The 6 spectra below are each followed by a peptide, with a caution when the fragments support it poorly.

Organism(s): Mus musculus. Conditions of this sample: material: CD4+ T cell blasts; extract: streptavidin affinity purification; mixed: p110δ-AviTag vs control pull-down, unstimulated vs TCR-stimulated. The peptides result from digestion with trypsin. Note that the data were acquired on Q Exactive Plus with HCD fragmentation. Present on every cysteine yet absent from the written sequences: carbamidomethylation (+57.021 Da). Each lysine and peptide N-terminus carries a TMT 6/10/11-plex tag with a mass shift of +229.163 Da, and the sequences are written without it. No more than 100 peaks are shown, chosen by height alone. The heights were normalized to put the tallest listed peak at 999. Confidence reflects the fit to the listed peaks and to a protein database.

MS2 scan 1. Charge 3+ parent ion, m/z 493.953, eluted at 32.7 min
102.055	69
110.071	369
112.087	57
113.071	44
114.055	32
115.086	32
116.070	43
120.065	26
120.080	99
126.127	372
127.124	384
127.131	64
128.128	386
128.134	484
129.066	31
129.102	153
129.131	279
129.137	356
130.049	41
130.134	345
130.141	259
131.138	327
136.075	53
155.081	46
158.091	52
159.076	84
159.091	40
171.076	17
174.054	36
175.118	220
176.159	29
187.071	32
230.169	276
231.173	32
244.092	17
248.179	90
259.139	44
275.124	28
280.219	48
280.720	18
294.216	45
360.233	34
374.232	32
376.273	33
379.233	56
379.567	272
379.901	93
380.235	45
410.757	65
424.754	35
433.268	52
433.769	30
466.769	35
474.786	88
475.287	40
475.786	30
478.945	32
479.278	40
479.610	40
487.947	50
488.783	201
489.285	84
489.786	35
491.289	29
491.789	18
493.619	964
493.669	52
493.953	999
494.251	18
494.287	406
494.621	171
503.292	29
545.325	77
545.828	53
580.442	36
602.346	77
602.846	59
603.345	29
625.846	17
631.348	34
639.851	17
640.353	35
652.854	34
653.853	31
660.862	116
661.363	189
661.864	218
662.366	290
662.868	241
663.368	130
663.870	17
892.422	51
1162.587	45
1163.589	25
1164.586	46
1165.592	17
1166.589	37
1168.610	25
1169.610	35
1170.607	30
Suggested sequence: KCTQLNTR with an M+1 precursor (confident, 99%)
Annotation:
mz,ion
112.087,immonium R-NH3
126.127,reporter
127.124,reporter
127.131,reporter
128.128,reporter
128.134,reporter
129.131,reporter
129.137,reporter
130.134,reporter
130.141,reporter
131.138,reporter
158.091,y1-NH3
175.118,y1
230.169,intact tag
231.173,intact tag isotope
259.139,y2-NH3
294.216,b1++
374.232,b2++
424.754,b3++
487.947,p-NH3+++
488.783,b4++
489.285,b4++ isotope
489.786,b4++ 2nd isotope
493.619,p+++
493.953,p+++ isotope
494.287,p+++ 2nd isotope
494.621,p+++ 3rd isotope
503.292,y4
545.325,b5++
545.828,b5++ isotope
602.346,b6++
602.846,b6++ isotope
603.345,b6++ 2nd isotope
631.348,y5
892.422,y7

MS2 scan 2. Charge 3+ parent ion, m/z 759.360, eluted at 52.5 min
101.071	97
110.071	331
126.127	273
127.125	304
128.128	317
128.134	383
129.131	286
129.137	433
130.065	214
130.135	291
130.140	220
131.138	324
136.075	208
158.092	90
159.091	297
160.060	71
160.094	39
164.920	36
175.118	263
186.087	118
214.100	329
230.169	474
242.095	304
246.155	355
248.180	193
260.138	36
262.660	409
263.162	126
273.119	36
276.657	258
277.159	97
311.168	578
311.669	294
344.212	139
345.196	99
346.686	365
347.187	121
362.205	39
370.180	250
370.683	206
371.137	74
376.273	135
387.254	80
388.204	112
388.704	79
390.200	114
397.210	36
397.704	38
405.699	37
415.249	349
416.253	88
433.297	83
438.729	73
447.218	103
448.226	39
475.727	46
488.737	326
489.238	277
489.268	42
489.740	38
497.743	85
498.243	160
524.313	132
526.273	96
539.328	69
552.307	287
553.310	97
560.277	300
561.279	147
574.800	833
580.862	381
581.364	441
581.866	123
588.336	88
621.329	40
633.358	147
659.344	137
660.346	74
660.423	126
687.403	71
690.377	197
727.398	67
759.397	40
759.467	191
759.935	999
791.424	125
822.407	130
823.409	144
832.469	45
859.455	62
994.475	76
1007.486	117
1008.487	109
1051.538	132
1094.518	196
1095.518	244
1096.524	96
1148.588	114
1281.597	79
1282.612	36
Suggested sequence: none found

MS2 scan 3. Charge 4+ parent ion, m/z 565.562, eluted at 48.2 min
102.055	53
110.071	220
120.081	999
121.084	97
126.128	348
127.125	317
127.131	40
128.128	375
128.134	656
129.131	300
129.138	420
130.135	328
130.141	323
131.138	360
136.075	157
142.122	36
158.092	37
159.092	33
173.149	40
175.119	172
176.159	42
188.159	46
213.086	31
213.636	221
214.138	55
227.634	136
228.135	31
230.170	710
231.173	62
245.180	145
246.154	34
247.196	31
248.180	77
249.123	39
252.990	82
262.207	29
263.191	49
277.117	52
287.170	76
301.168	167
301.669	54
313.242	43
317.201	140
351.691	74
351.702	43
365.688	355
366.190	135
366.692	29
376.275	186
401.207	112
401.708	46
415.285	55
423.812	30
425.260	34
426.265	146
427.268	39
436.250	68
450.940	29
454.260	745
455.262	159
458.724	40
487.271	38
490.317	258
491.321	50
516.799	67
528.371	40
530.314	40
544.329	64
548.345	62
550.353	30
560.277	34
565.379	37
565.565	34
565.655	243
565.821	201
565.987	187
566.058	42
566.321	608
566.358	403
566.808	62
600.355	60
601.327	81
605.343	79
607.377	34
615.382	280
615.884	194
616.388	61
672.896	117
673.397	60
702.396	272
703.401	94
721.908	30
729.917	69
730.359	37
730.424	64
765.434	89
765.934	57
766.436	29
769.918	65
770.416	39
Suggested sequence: SHFEANN[Deamidated]GKLPDNK (confident, 98%)
Annotation:
mz,ion
102.055,immonium E
110.071,immonium H
120.081,immonium F
121.084,immonium F isotope
126.128,reporter
127.125,reporter
127.131,reporter
128.128,reporter
128.134,reporter
129.131,reporter
129.138,reporter
130.135,reporter
130.141,reporter
131.138,reporter
213.086,int(PD)
227.634,b2++
228.135,b2++ isotope
230.170,intact tag
231.173,intact tag isotope
249.123,int(FE-CO)
277.117,int(FE)
301.168,b3++
301.669,b3++ isotope
317.201,b1
351.702,y4++
365.688,b4++
366.190,b4++ isotope
366.692,b4++ 2nd isotope
376.275,y1
401.207,b5++
401.708,b5++ isotope
415.285,int(GK)
426.265,a2
427.268,a2 isotope
436.250,b2-H2O
454.260,b2
455.262,b2 isotope
490.317,y2
491.321,y2 isotope
528.371,int(GKL)
530.314,int(N[Deamidated]GK)
565.565,p++++
601.327,b3
605.343,y3
615.382,y7++
615.884,y7++ isotope
616.388,y7++ 2nd isotope
672.896,y8++
673.397,y8++ isotope
702.396,y4
703.401,y4 isotope
729.917,y9++
730.424,y9++ isotope
765.434,y10++
765.934,y10++ isotope
766.436,y10++ 2nd isotope

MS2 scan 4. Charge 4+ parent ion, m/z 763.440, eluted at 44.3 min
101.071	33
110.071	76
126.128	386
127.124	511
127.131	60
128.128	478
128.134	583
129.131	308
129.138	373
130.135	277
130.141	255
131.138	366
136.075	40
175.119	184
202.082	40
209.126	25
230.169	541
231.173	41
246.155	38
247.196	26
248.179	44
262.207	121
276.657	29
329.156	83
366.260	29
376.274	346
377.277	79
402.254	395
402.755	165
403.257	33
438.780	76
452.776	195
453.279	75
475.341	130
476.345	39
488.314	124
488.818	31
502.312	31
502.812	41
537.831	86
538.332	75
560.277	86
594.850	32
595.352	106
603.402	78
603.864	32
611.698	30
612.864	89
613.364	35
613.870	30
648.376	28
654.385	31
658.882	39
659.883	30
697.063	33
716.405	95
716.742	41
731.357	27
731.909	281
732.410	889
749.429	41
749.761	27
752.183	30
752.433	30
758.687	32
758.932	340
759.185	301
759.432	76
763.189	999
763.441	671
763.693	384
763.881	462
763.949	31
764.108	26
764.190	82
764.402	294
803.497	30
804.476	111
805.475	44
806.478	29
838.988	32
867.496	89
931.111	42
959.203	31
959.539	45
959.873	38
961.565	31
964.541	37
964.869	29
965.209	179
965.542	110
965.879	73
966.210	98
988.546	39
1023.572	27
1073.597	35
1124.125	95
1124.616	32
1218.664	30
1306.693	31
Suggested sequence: KTDTVANQGTKQEGVSNQVK with an M+2 precursor (likely, 70%); KTDTVANQGTKQ[Deamidated]EGVSNQVK with an M+1 precursor (unlikely, 30%)
The 1 Da shift has two readings: isotope or deamidation.
Annotation under the best match:
mz,ion
101.071,immonium Q
126.128,reporter
127.124,reporter
127.131,reporter
128.128,reporter
128.134,reporter
129.131,reporter
129.138,reporter
130.135,reporter
130.141,reporter
131.138,reporter
230.169,intact tag
231.173,intact tag isotope
376.274,y1
377.277,y1 isotope
402.254,b3++
402.755,b3++ isotope
403.257,b3++ 2nd isotope
452.776,b4++
453.279,b4++ isotope
475.341,y2
476.345,y2 isotope
502.312,b5++
502.812,b5++ isotope
537.831,b6++
538.332,b6++ isotope
594.850,b7++
595.352,b7++ isotope
603.402,y3
658.882,b8++
697.063,b13+++
749.429,y17+++
749.761,y17+++ isotope
758.687,p-NH3++++
758.932,p-NH3++++ isotope
759.185,p-NH3++++ 2nd isotope
759.432,p-NH3++++ 3rd isotope
803.497,b3
804.476,y5
805.475,y5 isotope
806.478,y5 2nd isotope
1023.572,y15++
1073.597,b14++

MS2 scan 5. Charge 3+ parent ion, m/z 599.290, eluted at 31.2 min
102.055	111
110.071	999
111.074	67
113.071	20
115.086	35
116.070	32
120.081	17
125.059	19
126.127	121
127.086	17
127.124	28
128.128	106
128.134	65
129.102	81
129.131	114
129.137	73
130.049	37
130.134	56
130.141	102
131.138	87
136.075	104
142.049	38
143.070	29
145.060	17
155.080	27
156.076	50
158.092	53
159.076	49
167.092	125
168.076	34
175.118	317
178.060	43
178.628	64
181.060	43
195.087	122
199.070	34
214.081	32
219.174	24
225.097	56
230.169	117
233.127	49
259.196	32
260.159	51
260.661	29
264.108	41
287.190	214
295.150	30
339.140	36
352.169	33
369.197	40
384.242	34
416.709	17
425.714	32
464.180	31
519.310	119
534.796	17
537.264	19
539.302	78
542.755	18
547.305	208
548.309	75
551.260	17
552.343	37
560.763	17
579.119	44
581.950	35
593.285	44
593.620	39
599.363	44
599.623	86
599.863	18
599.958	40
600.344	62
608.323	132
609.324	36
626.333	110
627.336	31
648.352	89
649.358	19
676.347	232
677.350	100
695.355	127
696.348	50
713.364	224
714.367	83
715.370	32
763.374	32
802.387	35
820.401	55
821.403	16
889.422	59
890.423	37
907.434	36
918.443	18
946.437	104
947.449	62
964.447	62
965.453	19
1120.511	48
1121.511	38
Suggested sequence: GPYESGS[Dehydrated]GHSSGLGHR (possible, 60%); GPYESGSGHS[Dehydrated]SGLGHR (unlikely, 25%)
Same sequence; the site is what is uncertain.
Annotation under the best match:
mz,ion
102.055,immonium E
110.071,immonium H
111.074,immonium H isotope
126.127,reporter
127.124,reporter
128.128,reporter
128.134,reporter
129.131,reporter
129.137,reporter
130.134,reporter
130.141,reporter
131.138,reporter
136.075,immonium Y
145.060,int(SG)
158.092,y1-NH3
167.092,int(GH-CO)
175.118,y1
195.087,int(GH)
214.081,int(SGS[Dehydrated])
225.097,int(HS)
230.169,intact tag
259.196,a1
264.108,int(S[Dehydrated]GH)
287.190,b1
295.150,y2-NH3
352.169,y3-NH3
369.197,y3
384.242,b2
416.709,y8-H2O++
425.714,y8++
519.310,a3
539.302,y5
547.305,b3
548.309,b3 isotope
560.763,y12++
593.285,p-H2O+++
593.620,p-H2O+++ isotope
608.323,y6-H2O
609.324,y6-H2O isotope
626.333,y6
627.336,y6 isotope
648.352,a4
649.358,a4 isotope
676.347,b4
677.350,b4 isotope
695.355,y7-H2O
713.364,y7
714.367,y7 isotope
715.370,y7 2nd isotope
763.374,b5
802.387,b6-H2O
820.401,b6
821.403,b6 isotope
889.422,b7
890.423,b7 isotope
918.443,a8
946.437,b8
1120.511,y12
1121.511,y12 isotope

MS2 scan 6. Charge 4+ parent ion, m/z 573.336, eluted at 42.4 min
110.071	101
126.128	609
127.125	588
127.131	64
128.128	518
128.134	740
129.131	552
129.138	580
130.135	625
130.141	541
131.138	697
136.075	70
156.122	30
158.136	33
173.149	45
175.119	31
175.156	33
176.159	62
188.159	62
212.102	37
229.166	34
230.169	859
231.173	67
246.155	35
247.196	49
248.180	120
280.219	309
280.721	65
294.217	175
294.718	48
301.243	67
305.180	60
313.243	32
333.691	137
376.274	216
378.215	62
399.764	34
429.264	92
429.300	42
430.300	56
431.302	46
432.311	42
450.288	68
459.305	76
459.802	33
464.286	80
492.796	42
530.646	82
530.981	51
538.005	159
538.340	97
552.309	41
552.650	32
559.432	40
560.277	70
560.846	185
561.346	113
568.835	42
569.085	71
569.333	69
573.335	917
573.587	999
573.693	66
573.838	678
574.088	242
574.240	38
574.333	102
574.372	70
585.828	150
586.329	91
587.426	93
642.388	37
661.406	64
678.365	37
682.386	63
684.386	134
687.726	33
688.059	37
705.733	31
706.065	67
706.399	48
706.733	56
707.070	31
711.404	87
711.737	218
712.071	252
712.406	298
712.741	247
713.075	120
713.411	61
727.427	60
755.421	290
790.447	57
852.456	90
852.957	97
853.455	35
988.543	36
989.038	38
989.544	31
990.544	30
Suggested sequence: KPNEGADGQW[Oxidation]KK (probable, 90%)
Annotation:
mz,ion
126.128,reporter
127.125,reporter
127.131,reporter
128.128,reporter
128.134,reporter
129.131,reporter
129.138,reporter
130.135,reporter
130.141,reporter
131.138,reporter
230.169,intact tag
231.173,intact tag isotope
294.217,b1++
294.718,b1++ isotope
376.274,y1
399.764,b3++
464.286,b4++
492.796,b5++
559.432,a1
560.846,y5++
561.346,y5++ isotope
568.835,p-H2O++++
569.085,p-NH3++++
569.333,p-NH3++++ isotope
573.335,p++++
573.587,p++++ isotope
573.838,p++++ 2nd isotope
574.088,p++++ 3rd isotope
585.828,b7++
586.329,b7++ isotope
587.426,b1
678.365,b9++
682.386,y8++
852.456,y11++
852.957,y11++ isotope
853.455,y11++ 2nd isotope